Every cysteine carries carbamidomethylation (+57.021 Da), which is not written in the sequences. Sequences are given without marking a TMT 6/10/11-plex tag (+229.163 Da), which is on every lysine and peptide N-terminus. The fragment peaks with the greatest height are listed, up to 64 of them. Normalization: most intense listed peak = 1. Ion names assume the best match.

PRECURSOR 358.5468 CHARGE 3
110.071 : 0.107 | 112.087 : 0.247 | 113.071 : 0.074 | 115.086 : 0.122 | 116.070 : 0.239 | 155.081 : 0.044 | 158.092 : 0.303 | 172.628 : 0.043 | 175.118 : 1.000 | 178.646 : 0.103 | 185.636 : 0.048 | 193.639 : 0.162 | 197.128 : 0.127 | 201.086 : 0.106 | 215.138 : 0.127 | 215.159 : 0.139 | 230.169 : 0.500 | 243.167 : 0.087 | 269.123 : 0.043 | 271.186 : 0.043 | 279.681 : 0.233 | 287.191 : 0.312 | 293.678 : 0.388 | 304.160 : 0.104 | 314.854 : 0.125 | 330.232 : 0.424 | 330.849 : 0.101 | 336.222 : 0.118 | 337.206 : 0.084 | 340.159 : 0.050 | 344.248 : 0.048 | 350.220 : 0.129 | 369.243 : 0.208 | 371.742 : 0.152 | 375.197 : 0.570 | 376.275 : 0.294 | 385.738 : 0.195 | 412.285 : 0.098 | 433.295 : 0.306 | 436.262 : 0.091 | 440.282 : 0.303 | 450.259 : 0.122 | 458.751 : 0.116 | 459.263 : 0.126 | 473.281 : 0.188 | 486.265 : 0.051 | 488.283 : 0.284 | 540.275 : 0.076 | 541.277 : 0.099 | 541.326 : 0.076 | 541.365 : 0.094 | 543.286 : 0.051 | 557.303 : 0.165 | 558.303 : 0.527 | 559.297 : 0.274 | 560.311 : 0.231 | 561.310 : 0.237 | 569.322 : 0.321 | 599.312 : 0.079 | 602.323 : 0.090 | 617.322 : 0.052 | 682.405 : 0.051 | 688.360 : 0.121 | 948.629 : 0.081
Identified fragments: imm(R-NH3) at 112.087, y1-NH3 at 158.092, y1 at 175.118, b1(2+) at 193.639, tag ion at 230.169, b3(2+) at 293.678, y2 at 304.160, b4(2+) at 350.220, y3 at 375.197, b5(2+) at 385.738, b2-NH3 at 440.282, b6(2+) at 450.259, y4 at 488.283, b3-NH3 at 569.322, y5-H2O at 599.312, y5 at 617.322, b4-NH3 at 682.405, y6 at 688.360
Sequence: RAELAER
Estimated confidence: 99%
Runners-up: nothing close
Modified residues: only the fixed ones
Elemental formula: C42[13C]4H81N14[15N]O14
Calculated monoisotopic mass: 1072.6192 Da
Matched intensity: 43%
Bond coverage: 6 of 6
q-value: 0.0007
Neutral mass: 1072.619 Da

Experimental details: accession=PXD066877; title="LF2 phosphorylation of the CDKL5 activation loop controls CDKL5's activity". Sample from Chlamydomonas reinhardtii. The sample: method: TMT 6-plex, Q Exactive Plus. The sample was digested using trypsin. Fragmentation method: HCD.